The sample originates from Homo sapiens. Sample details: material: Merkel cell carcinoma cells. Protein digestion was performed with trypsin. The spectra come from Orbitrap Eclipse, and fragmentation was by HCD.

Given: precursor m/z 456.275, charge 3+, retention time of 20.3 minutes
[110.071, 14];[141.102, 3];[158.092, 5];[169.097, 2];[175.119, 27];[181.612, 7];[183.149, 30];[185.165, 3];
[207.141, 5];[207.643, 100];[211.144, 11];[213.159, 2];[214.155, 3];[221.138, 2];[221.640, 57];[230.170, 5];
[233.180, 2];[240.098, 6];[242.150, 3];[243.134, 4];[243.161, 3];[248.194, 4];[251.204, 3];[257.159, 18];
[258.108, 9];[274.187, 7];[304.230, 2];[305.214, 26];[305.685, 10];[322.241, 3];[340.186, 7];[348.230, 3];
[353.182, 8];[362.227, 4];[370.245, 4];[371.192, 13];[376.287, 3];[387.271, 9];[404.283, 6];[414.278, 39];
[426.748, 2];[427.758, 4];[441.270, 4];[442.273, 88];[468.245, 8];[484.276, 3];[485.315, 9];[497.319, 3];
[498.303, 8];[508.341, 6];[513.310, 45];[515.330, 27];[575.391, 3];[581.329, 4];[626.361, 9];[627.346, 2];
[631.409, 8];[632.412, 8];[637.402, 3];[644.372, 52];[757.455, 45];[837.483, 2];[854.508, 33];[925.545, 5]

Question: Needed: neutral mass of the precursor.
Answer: Multiplying (m/z − 1.00728) by 3 gives a neutral mass of 1365.803 Da.

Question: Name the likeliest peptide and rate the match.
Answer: [TMTpro]-HAPLEQLVR (high, 99%)

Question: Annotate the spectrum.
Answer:
imm(H) 110.071
internal-AP-28 141.102
y1-17 158.092
internal-AP 169.097
y1 175.119
internal-PL-28 183.149
internal-LV-28 185.165
internal-PL 211.144
internal-LV 213.159
internal-QL-28 214.155
b1^2+ 221.640
internal-EQ-18 240.098
internal-QL 242.150
internal-LE 243.134
b2^2+ 257.159
internal-EQ 258.108
y2 274.187
intact tag 305.214
b3^2+ 305.685
internal-PLE 340.186
internal-LEQ-18 353.182
b4^2+ 362.227
y3-17 370.245
internal-LEQ 371.192
y3 387.271
a1 414.278
b5^2+ 426.748
y7^2+ 427.758
b1 442.273
internal-PLEQ 468.245
internal-LEQL 484.276
a2 485.315
y4-18 497.319
y4-17 498.303
b2 513.310
y4 515.330
internal-PLEQL 581.329
y5-18 626.361
y5-17 627.346
y5 644.372
y6 757.455
y7-17 837.483
y7 854.508
y8 925.545

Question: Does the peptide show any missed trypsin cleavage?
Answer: There are none.

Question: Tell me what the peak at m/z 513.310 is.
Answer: m/z 513.310 is labelled b2, which refers to the first 2 residues (HA), charge 1+.

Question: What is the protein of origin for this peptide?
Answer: Numb-like protein (NUMBL, Q9Y6R0), residues 294 to 302.

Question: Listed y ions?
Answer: y1, y2, y3, y4, y5, y6, y7 and y8.